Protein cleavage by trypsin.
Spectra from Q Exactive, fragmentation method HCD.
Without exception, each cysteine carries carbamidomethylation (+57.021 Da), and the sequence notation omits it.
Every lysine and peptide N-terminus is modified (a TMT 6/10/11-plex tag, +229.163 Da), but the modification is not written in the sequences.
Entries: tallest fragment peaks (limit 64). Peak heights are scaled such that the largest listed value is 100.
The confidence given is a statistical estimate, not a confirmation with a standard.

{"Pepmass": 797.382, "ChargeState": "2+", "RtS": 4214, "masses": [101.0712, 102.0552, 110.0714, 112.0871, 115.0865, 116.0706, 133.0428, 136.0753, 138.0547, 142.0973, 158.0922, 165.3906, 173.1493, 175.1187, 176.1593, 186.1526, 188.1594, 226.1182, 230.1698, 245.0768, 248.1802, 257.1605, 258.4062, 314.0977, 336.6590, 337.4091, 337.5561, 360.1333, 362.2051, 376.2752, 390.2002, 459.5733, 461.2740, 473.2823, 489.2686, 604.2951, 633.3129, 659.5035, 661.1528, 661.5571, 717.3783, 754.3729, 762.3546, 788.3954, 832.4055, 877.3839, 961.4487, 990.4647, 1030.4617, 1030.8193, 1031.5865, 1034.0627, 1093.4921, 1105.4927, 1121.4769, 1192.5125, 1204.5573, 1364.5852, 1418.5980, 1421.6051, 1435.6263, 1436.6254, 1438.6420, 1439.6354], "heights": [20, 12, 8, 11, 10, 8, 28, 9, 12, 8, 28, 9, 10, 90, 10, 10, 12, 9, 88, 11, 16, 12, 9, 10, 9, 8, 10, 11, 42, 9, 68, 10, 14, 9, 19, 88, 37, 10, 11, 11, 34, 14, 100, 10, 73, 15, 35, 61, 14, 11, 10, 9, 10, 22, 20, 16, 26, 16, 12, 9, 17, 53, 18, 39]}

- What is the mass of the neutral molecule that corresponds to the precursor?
  In daltons, 1592.749, from (m/z − 1.00728) × 2.

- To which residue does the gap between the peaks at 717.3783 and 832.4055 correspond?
  It works out to 115.0272, which fits aspartate (D) (residue mass 115.0269).

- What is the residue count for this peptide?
  11 residues.

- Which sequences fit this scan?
  1) CVDIDECAQVR | firm, 99%

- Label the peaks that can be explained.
  101.0712 -> imm. Q | 102.0552 -> imm. E | 112.0871 -> imm. R-NH3 | 133.0428 -> imm. C(cam) | 158.0922 -> y1-NH3 | 175.1187 -> y1 | 230.1698 -> whole tag | 245.0768 -> internal DE | 257.1605 -> y2-NH3 | 360.1333 -> internal CAQ | 362.2051 -> a1 | 390.2002 -> b1 | 461.2740 -> a2 | 473.2823 -> y4 | 489.2686 -> b2 | 604.2951 -> b3 | 633.3129 -> y5 | 717.3783 -> b4 | 762.3546 -> y6 | 832.4055 -> b5 | 877.3839 -> y7 | 961.4487 -> b6 | 990.4647 -> y8 | 1105.4927 -> y9 | 1121.4769 -> b7 | 1192.5125 -> b8 | 1204.5573 -> y10

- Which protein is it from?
  Latent-transforming growth factor beta-binding protein 1 (Ltbp1, Q8CG19), residues 905 to 915.

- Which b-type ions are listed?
  b1, b2, b3, b4, b5, b6, b7 and b8.

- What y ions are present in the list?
  y1, y4, y5, y6, y7, y8, y9 and y10.

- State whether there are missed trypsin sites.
  Zero.